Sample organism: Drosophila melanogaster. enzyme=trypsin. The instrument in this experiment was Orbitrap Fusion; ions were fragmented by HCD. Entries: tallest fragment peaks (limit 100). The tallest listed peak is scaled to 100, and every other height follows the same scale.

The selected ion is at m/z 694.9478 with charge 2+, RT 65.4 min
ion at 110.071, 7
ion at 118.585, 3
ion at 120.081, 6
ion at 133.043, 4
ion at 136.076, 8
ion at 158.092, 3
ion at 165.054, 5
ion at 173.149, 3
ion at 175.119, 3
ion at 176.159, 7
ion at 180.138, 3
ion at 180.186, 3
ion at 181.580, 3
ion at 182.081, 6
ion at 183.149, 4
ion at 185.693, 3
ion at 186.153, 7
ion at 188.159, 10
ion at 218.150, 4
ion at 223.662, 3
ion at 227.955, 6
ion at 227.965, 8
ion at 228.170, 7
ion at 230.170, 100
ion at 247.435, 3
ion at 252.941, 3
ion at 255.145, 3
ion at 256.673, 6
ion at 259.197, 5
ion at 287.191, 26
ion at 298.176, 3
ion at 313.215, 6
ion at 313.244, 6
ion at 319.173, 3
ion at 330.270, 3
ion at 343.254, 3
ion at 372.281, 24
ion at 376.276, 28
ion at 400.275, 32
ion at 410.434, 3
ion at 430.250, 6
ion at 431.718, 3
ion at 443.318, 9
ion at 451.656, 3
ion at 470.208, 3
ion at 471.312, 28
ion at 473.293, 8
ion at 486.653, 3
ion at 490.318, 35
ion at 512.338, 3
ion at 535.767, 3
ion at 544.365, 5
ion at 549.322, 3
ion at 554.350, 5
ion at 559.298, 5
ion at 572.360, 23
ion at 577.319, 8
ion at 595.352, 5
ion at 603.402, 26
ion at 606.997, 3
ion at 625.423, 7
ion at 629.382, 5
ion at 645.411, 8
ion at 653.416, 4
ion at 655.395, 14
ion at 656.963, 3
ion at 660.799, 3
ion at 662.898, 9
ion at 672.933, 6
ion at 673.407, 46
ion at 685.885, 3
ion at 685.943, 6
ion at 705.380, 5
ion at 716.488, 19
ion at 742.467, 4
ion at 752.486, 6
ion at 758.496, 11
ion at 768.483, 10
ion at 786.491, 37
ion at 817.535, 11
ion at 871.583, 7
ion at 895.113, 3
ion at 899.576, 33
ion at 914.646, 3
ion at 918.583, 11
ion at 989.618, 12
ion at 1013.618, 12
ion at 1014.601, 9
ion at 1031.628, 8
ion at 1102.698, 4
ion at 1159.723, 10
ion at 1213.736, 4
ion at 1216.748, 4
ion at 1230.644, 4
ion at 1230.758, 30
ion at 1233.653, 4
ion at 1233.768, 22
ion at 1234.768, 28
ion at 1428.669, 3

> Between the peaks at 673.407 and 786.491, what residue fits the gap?
Taking the difference yields 113.084, in agreement with leucine or isoleucine (L/I), residue mass 113.084.

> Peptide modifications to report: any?
The answer is yes: a TMT 6/10/11-plex tag on the N-terminus and a TMT 6/10/11-plex tag on K9.

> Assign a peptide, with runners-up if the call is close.
(tmt)-GLATTLINK(tmt)
Estimated confidence: near certain

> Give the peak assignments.
cleaved tag at 230.170 | a1 at 259.197 | b1 at 287.191 | a2 at 372.281 | y1 at 376.276 | b2 at 400.275 | a3 at 443.318 | b3 at 471.312 | y2-NH3 at 473.293 | y2 at 490.318 | a4 at 544.365 | b4-H2O at 554.350 | b4 at 572.360 | y3 at 603.402 | a5 at 645.411 | b5-H2O at 655.395 | b5 at 673.407 | precursor-H2O++ at 685.943 | y4 at 716.488 | a6 at 758.496 | b6-H2O at 768.483 | b6 at 786.491 | y5 at 817.535 | a7 at 871.583 | b7 at 899.576 | y6 at 918.583 | y7 at 989.618 | b8 at 1013.618 | y8 at 1102.698

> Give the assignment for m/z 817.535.
The peak at m/z 817.535 is y5: the last 5 residues (TLINK), charge 1+.

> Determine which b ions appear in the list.
b1, b2, b3, b4, b5, b6, b7 and b8.